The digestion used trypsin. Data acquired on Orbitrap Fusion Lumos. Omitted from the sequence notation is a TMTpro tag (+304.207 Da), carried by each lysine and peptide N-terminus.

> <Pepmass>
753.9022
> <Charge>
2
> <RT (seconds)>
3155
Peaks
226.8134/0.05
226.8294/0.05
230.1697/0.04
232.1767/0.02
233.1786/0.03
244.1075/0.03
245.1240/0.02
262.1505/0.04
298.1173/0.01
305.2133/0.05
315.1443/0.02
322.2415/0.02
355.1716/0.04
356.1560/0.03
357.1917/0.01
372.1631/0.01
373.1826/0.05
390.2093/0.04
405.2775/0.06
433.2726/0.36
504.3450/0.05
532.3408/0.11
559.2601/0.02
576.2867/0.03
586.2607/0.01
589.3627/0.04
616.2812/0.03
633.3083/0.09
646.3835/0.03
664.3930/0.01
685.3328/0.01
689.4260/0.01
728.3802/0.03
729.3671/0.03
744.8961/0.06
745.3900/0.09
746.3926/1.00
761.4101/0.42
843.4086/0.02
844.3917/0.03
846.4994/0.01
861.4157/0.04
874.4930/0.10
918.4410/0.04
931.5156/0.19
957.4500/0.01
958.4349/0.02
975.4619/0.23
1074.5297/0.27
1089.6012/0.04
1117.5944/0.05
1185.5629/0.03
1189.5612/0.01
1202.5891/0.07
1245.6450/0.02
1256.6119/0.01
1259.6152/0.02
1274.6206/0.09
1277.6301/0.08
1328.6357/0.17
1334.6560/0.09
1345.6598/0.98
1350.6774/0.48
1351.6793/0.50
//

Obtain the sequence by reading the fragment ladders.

Since the precursor at m/z 753.9022 has charge 2+, its neutral mass is 1505.790 Da.

Take water plus a proton (19.018) as the start and read the y series from the C-terminus:
y2 262.1505: +243.1327 = a gap that could be R + S
y3 390.2093: +128.0588 = Q
y4 576.2867: +186.0774 = W
y5 633.3083: +57.0216 = G
y6 746.3926: +113.0843 = L/I
y7 861.4157: +115.0231 = D
y8 918.4410: +57.0253 = G
y9 975.4619: +57.0209 = G
y10 1074.5297: +99.0678 = V
End of the y ladder to MH+: 432.27 = Q with the terminal +304.21

From a start of one proton (1.007), the b ions read from the N-terminal end:
b1 433.2726: +432.2653 = Q with the terminal +304.21
b2 532.3408: +99.0682 = V
b3 589.3627: +57.0219 = G
b4 646.3835: +57.0208 = G
b5 761.4101: +115.0266 = D
b6 874.4930: +113.0829 = L/I
b7 931.5156: +57.0226 = G
b8 1117.5944: +186.0788 = W
b9 1245.6450: +128.0506 = Q
(MH+ - H2O) less the final b ion: 243.14 = a gap that could be R + S

Together the steps give QVGGDLGWQ(243.1327 Da), with each open stretch written as its mass. Mass does not tell L from I, so L stands for either.

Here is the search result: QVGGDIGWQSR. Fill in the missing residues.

SR weighs 243.133, for the gap of 243.1327.
Calculated mass 1505.791 Da; observed 1505.790 Da.

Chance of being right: 0.99
Annotation: 244.1075 [internal GW], 245.1240 [y2-17], 262.1505 [y2], 305.2133 [tag ion], 315.1443 [internal WQ], 357.1917 [internal IGW], 372.1631 [internal GWQ], 373.1826 [y3-17], 390.2093 [y3], 405.2775 [a1], 433.2726 [b1], 504.3450 [a2], 532.3408 [b2], 559.2601 [y4-17], 576.2867 [y4], 589.3627 [b3], 616.2812 [y5-17], 633.3083 [y5], 646.3835 [b4], 728.3802 [y6-18], 729.3671 [y6-17], 744.8961 [parent-18^2], 745.3900 [parent-17^2], 746.3926 [y6], 761.4101 [b5], 843.4086 [y7-18], 844.3917 [y7-17], 846.4994 [a6], 861.4157 [y7], 874.4930 [b6], 918.4410 [y8], 931.5156 [b7], 957.4500 [y9-18], 958.4349 [y9-17], 975.4619 [y9], 1074.5297 [y10], 1089.6012 [a8], 1117.5944 [b8], 1245.6450 [b9]